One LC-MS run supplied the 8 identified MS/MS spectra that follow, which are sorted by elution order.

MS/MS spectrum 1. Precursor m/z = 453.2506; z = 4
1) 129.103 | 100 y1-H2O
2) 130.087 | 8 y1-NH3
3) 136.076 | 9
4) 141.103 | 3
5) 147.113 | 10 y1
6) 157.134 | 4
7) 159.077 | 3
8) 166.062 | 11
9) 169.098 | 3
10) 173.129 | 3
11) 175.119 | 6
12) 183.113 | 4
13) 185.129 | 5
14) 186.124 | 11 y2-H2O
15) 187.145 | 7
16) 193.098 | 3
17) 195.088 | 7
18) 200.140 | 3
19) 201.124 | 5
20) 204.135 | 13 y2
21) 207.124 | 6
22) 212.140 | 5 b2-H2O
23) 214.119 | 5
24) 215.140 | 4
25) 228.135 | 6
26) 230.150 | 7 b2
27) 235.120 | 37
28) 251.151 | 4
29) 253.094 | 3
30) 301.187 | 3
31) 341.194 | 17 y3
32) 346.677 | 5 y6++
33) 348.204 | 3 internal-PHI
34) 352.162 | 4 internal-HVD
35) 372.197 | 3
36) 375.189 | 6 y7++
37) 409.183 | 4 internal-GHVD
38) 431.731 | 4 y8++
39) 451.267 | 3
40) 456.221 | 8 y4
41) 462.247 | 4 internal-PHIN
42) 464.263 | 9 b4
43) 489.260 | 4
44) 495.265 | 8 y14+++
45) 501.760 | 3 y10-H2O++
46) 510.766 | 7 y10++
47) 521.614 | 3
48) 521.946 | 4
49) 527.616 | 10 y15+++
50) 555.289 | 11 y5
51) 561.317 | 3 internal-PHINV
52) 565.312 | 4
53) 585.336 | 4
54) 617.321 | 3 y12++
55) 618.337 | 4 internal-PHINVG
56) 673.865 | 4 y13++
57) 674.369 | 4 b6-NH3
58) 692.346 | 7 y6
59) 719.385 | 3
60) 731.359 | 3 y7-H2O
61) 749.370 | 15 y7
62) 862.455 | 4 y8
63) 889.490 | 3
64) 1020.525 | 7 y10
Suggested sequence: TKPHINVGTIGHVDHGK (prob. 99%)

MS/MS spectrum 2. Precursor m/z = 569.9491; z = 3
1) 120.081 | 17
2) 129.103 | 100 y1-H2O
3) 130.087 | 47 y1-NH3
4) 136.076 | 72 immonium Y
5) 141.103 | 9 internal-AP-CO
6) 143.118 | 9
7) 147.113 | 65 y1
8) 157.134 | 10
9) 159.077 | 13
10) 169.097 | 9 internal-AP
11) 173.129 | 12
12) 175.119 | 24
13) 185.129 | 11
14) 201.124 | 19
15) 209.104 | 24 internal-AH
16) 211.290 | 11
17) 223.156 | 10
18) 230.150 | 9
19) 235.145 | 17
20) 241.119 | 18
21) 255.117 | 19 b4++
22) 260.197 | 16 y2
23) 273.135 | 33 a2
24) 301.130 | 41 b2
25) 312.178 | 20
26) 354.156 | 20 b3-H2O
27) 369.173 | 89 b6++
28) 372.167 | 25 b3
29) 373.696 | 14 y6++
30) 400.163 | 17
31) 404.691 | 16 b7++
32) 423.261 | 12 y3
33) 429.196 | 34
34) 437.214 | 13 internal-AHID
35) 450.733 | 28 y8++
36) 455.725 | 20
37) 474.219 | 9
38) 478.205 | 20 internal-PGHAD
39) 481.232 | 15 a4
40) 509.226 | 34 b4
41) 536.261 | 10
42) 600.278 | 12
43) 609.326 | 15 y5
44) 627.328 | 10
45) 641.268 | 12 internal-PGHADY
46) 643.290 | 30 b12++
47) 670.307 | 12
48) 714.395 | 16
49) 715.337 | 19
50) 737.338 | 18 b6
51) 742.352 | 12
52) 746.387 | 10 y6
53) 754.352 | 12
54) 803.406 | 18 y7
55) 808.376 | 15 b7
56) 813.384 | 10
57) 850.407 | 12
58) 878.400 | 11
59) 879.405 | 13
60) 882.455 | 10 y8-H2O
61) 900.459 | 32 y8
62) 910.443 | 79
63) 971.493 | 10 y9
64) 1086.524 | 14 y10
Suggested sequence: HYAHIDAPGHADYIK (prob. 99%)

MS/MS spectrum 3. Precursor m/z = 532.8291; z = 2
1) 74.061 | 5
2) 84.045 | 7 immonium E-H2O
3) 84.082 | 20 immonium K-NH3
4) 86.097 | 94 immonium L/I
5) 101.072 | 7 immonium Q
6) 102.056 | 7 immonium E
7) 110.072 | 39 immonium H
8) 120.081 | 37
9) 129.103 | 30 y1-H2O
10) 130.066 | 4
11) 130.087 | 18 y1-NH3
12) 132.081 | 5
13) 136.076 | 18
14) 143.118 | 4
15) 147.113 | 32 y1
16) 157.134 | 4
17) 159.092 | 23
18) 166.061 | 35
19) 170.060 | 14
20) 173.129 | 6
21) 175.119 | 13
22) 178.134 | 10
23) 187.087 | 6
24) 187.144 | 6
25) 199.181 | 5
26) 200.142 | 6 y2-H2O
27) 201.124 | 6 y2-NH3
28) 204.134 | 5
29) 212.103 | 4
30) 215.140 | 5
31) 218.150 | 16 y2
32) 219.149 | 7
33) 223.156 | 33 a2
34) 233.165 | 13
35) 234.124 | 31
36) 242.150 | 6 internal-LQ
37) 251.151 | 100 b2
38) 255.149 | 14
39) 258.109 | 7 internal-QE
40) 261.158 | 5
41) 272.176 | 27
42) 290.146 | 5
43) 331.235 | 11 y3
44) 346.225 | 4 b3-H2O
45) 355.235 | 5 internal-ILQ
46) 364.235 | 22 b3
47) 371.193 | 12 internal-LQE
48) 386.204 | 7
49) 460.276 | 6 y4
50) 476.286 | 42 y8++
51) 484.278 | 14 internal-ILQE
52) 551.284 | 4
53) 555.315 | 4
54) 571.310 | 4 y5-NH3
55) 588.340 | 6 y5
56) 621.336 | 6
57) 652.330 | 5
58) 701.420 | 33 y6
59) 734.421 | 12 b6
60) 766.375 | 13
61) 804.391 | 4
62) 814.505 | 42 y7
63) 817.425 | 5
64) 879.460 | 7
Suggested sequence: LHILQELAK (prob. 99%)

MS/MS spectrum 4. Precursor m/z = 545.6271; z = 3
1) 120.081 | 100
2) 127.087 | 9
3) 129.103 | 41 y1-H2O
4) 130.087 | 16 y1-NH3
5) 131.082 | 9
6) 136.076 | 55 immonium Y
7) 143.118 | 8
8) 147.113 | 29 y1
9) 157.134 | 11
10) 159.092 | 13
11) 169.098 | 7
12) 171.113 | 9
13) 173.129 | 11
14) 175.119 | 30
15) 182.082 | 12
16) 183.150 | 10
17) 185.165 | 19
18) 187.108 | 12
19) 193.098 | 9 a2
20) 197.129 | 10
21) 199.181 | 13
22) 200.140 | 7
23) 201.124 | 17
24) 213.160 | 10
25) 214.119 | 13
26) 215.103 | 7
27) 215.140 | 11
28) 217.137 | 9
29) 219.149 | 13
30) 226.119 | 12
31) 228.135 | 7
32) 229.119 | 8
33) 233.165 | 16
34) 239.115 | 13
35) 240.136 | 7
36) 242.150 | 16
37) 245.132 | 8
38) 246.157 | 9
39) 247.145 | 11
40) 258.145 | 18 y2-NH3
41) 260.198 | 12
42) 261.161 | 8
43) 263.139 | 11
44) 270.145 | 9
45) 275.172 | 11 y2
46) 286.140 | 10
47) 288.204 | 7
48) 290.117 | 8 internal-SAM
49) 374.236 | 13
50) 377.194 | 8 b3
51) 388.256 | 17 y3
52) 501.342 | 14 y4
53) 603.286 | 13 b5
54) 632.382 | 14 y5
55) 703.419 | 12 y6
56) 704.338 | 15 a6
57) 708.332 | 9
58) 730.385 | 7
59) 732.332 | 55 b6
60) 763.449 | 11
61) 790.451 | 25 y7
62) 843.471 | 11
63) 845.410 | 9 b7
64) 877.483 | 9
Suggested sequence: GYRPEEISAMILQK (prob. 99%)

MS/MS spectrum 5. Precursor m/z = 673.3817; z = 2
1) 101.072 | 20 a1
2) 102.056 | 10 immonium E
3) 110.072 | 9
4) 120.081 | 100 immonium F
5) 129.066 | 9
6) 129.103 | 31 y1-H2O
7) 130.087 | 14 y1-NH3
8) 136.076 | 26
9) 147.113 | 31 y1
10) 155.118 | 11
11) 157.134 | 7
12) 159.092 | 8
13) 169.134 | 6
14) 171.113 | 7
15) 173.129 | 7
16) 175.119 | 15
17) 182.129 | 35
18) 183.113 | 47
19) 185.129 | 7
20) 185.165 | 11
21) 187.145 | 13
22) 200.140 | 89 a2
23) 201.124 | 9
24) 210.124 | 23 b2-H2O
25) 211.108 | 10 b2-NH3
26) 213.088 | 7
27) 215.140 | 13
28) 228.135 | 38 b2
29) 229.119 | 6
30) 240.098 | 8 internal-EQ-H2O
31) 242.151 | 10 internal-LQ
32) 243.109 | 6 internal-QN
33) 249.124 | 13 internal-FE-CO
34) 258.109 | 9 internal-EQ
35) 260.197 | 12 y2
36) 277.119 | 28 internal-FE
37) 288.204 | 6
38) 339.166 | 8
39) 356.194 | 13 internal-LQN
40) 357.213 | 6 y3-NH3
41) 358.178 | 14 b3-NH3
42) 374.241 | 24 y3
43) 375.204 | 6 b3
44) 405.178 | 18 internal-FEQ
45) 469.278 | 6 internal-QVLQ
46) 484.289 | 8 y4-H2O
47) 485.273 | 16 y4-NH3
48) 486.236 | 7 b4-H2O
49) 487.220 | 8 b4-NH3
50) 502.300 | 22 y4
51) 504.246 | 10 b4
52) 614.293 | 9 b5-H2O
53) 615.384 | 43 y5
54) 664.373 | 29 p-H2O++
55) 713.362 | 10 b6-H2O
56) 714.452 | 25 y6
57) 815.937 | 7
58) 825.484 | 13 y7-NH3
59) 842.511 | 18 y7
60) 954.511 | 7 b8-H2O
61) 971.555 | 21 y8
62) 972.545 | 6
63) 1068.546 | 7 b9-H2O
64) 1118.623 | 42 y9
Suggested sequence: QVFEQVLQNLK (prob. 99%)

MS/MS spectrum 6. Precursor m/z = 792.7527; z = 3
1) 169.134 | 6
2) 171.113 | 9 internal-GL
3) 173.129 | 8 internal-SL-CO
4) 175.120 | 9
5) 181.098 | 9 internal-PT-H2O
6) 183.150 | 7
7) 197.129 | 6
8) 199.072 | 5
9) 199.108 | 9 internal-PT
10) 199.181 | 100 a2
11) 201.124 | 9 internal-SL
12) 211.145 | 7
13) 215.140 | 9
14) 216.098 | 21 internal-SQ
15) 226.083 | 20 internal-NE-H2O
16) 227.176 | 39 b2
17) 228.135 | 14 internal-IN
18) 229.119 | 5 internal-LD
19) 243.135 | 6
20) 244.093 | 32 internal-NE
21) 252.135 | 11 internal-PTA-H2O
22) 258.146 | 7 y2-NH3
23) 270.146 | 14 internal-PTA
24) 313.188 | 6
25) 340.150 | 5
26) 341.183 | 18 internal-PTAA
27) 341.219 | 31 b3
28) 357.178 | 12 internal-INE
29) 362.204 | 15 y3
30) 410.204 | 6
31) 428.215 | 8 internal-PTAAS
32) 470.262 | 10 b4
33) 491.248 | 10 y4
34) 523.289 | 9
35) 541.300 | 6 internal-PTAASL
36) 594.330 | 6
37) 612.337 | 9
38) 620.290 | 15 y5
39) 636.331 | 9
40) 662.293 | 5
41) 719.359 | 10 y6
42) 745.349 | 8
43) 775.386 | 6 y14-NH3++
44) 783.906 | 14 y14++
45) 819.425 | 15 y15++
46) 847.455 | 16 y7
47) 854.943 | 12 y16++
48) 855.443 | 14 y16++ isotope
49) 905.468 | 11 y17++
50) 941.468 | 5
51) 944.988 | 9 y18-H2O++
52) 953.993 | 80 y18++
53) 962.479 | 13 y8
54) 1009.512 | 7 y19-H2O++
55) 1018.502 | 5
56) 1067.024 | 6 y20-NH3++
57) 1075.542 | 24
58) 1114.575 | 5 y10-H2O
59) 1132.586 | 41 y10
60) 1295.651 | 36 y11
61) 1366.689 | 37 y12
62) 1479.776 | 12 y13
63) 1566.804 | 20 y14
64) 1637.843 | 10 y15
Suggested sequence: IINEPTAASLAYGLDKVEESQK (prob. 99%)

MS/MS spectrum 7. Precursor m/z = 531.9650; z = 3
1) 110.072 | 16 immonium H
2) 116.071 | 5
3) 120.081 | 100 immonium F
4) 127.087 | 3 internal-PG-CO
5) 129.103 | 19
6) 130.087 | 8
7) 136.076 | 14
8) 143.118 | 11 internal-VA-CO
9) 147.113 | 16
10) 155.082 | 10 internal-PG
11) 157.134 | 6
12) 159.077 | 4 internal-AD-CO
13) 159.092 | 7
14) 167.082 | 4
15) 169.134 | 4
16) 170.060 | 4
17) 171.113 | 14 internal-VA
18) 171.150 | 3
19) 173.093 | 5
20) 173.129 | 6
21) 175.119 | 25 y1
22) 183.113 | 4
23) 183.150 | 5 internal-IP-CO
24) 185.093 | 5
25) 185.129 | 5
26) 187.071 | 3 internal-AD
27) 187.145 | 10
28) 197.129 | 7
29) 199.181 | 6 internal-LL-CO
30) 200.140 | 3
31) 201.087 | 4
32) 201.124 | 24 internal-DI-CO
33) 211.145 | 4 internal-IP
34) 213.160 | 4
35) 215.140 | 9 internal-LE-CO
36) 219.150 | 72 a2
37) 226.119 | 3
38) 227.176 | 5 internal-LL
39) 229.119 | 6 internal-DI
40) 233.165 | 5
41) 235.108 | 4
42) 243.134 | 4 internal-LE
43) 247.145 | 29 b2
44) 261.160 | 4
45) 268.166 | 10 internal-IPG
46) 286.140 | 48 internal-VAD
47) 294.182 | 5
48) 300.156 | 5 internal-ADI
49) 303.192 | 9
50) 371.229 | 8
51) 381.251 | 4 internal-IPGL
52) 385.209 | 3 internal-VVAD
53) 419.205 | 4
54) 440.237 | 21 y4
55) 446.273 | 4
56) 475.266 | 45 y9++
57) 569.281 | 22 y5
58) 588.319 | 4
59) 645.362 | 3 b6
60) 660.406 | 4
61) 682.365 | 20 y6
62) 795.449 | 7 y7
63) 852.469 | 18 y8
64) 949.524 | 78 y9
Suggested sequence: FVVADIPGLLEGAHR (prob. 99%)

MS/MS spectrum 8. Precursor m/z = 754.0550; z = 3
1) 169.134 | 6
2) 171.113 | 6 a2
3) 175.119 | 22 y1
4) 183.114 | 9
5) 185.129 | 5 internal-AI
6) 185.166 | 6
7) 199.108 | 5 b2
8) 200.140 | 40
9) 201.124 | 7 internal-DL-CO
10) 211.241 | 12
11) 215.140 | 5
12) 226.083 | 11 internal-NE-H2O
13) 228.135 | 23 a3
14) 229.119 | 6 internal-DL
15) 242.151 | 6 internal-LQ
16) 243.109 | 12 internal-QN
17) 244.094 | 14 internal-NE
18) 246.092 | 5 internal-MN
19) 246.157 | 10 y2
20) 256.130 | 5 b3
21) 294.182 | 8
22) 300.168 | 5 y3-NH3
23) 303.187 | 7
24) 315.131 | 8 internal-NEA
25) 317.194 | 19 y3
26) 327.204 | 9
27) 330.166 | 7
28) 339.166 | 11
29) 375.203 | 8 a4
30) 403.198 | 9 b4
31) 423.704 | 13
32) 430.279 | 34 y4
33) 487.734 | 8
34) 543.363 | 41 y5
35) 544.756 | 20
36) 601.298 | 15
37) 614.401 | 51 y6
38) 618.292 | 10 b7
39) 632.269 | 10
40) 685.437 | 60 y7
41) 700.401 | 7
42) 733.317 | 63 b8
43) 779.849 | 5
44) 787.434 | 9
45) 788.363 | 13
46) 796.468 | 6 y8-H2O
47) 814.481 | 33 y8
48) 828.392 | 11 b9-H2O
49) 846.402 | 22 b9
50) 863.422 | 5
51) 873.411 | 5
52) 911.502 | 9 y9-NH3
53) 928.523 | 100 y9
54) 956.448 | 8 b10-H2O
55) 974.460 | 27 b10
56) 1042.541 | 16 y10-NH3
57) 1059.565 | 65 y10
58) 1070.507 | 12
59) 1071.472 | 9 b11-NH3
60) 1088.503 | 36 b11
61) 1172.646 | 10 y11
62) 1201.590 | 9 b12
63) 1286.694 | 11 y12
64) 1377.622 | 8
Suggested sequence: TPGFSGADLQNLMNEAAILAAR (prob. 98%)

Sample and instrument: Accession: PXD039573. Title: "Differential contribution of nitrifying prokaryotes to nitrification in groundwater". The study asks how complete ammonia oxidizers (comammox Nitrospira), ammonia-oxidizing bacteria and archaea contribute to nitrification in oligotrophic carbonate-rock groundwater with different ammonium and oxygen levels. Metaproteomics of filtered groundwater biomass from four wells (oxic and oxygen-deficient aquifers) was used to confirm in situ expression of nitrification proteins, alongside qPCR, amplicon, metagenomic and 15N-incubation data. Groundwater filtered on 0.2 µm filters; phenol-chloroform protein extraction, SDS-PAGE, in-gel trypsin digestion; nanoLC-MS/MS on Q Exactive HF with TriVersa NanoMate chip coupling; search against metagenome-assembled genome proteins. Conditions of this sample: material: groundwater filter biomass (0.2 µm); setting: karstic carbonate rock aquifer groundwater; extract: phenol-chloroform protein extract, in-gel tryptic digest. The digest was prepared with trypsin. Mass spectrometer: Q Exactive HF. Fragmentation method: HCD.